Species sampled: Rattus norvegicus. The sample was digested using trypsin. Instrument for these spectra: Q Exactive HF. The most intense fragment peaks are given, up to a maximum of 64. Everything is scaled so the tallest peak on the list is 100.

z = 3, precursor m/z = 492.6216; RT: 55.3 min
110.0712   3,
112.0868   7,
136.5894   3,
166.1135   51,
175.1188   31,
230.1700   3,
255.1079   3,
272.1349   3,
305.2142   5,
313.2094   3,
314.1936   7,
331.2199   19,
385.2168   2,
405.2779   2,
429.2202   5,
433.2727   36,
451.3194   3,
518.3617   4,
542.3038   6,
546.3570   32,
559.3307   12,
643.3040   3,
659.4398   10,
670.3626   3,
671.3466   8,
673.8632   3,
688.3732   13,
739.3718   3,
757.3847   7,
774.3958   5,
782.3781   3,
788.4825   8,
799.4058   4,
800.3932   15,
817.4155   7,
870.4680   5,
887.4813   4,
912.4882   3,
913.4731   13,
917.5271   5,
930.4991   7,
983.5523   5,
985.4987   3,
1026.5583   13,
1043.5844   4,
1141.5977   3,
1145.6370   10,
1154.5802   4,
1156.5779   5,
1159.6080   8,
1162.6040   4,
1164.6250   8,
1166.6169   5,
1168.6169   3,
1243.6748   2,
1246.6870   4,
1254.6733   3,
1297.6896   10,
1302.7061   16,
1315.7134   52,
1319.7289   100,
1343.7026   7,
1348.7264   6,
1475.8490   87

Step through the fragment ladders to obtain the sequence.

The neutral mass is 1474.843 Da for the 3+ precursor at m/z 492.6216.

Reading the y ions from the C-terminus, with water plus a proton (19.018) as the start:
y1 175.1188: +156.1010 = R
y2 331.2199: +156.1011 = R
y4 559.3307: +228.1108 = perhaps D + L/I, or E + V, or M + P (order unknown)
y5 688.3732: +129.0425 = E
y6 817.4155: +129.0423 = E
y7 930.4991: +113.0836 = L/I
y8 1043.5844: +113.0853 = L/I
From the final y ion to the whole peptide (MH+): 432.27 = Q with the terminal +304.21

The b ions, taken from the N-terminus, build up from a proton (1.007):
b1 433.2727: +432.2654 = Q with the terminal +304.21
b2 546.3570: +113.0843 = L/I
b3 659.4398: +113.0828 = L/I
b4 788.4825: +129.0427 = E
b5 917.5271: +129.0446 = E
b7 1145.6370: +228.1099 = perhaps D + L/I, or E + V, or M + P (order unknown)
What is left from the last b ion to MH+ less water: 312.20 = maybe R + R

The steps fix [TMTpro]-QLLEE[228.1099]RR, where a mass stands for residues that they leave open. Mass does not tell L from I, so L stands for either.

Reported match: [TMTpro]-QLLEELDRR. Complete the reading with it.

The gap of 228.1099 is LD, calculated 228.111.
The peptide's calculated mass is 1474.843 Da.

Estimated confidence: 0.99
Annotation: 112.0868 (imm. R-NH3) | 166.1135 (y2^2) | 175.1188 (y1) | 272.1349 (int DR) | 305.2142 (cleaved tag) | 313.2094 (y2-H2O) | 314.1936 (y2-NH3) | 331.2199 (y2) | 385.2168 (int LDR) | 405.2779 (a1) | 429.2202 (y3-NH3) | 433.2727 (b1) | 518.3617 (a2) | 542.3038 (y4-NH3) | 546.3570 (b2) | 559.3307 (y4) | 659.4398 (b3) | 670.3626 (y5-H2O) | 671.3466 (y5-NH3) | 688.3732 (y5) | 788.4825 (b4) | 799.4058 (y6-H2O) | 800.3932 (y6-NH3) | 817.4155 (y6) | 912.4882 (y7-H2O) | 913.4731 (y7-NH3) | 917.5271 (b5) | 930.4991 (y7) | 1026.5583 (y8-NH3) | 1043.5844 (y8) | 1145.6370 (b7) | 1475.8490 (parent)